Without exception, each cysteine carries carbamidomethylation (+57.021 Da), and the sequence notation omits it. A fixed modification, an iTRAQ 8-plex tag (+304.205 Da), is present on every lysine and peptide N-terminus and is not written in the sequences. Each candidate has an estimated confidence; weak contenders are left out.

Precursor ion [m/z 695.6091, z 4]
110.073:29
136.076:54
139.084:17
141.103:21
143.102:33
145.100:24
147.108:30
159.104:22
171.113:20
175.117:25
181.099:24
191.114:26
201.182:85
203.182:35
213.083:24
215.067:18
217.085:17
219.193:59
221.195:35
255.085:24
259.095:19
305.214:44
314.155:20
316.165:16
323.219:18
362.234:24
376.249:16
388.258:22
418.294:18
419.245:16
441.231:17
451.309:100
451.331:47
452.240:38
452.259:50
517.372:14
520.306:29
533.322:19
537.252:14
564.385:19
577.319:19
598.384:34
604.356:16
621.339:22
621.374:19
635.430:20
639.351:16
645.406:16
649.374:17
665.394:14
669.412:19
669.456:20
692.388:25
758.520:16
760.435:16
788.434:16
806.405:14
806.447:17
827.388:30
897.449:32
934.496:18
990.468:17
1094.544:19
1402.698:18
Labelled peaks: y1 451.31 | y2 598.38 | y3 669.41 | y5++ 452.26 | b1 362.23 | b3 520.31 | b4 621.34 | b5 692.39 | b6 806.45 | b7 934.50 | b6-H2O 788.43 | int(PTIE) 441.23 | cleaved tag 305.21
Hits:
  GTGTANQCPTIEGGVESFAFK	firm, 99%
Modifications: only the fixed ones | Molecular formula: C107[13C]14H191N31[15N]2O39S | Theoretical neutral mass: 2778.4108 Da | Precursor mass error: -1.3 ppm | Explained intensity: 25% | Observed mass: 2778.407 Da

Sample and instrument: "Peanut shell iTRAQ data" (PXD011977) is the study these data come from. Source species: Arachis hypogaea. Experimental condition: run type: fraction series; material: shell; extract: high-pH reversed-phase peptide fraction; itraq channels: mixed treatment conditions. Digestion of the proteins employed trypsin. MS used: TripleTOF 5600.